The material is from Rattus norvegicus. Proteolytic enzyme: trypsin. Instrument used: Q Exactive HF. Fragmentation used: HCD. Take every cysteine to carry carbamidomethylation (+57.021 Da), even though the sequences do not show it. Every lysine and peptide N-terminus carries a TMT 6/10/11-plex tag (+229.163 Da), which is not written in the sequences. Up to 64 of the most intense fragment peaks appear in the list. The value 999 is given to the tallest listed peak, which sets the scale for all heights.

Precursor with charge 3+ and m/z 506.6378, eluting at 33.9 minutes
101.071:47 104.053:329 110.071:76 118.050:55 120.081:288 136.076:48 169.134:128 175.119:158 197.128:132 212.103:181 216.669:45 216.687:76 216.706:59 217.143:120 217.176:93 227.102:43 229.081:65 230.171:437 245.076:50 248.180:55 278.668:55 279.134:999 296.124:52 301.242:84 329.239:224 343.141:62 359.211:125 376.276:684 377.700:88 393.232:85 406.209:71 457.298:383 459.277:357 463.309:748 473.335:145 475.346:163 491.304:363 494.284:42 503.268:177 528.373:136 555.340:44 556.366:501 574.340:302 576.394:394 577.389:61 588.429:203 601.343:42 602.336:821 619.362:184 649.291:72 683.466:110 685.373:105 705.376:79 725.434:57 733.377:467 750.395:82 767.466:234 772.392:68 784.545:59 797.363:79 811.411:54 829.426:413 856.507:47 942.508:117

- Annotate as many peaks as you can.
  376.276  y1 +K
463.309  y2 +S
576.394  y3 +L
459.277  b3 +ASA
685.373  b5 +PE
829.426  b7 +SG
942.508  b8 +L
811.411  b7-H2O
230.171  tag ion

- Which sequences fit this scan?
  ASAPESGLLSK - firm, 99%

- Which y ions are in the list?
  y1, y2 and y3.

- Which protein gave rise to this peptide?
  Isochorismatase domain-containing protein 1 (Isoc1, Q6I7R3), residues 286 to 296; the same sequence is also encoded elsewhere (other genes: 1).

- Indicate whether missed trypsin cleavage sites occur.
  No, none.

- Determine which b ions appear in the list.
  b3, b5, b7 and b8.